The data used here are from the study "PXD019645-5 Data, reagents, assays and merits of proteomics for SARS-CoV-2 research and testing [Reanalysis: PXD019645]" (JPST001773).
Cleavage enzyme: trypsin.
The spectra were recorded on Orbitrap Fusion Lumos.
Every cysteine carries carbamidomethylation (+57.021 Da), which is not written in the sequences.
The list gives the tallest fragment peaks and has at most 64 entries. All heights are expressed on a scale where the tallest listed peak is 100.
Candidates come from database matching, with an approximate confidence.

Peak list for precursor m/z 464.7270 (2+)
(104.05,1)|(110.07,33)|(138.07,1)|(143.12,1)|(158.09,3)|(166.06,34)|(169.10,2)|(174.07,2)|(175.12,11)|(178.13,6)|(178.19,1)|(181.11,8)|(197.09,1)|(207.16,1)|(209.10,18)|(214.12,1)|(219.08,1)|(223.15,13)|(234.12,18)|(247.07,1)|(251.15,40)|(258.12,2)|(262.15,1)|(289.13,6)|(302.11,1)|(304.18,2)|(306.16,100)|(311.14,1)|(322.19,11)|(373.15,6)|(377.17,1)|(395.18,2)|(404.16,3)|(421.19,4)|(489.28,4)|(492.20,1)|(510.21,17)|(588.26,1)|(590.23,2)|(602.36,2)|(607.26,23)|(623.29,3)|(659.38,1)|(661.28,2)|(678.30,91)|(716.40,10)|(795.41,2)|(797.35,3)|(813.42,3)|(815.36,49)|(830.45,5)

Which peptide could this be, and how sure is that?
IHAWDMR [high]

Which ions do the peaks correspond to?
175.12 [y1], 306.16 [y2], 421.19 [y3], 607.26 [y4], 678.30 [y5], 815.36 [y6], 251.15 [b2], 322.19 [b3], 623.29 [b5], 158.09 [y1-17], 289.13 [y2-17], 404.16 [y3-17], 590.23 [y4-17], 661.28 [y5-17], 797.35 [y6-18], 304.18 [b3-18], 223.15 [a2], 181.11 [HA-28 internal], 209.10 [HA internal], 219.08 [DM-28 internal], 247.07 [DM internal], 258.12 [AW internal], 302.11 [WD internal], 373.15 [AWD internal], 395.18 [HAW internal], 510.21 [HAWD internal], 104.05 [immonium M], 110.07 [immonium H]

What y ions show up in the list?
y1, y2, y3, y4, y5 and y6.

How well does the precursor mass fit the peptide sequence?
Error +1.0 ppm vs. calculated m/z 464.7265.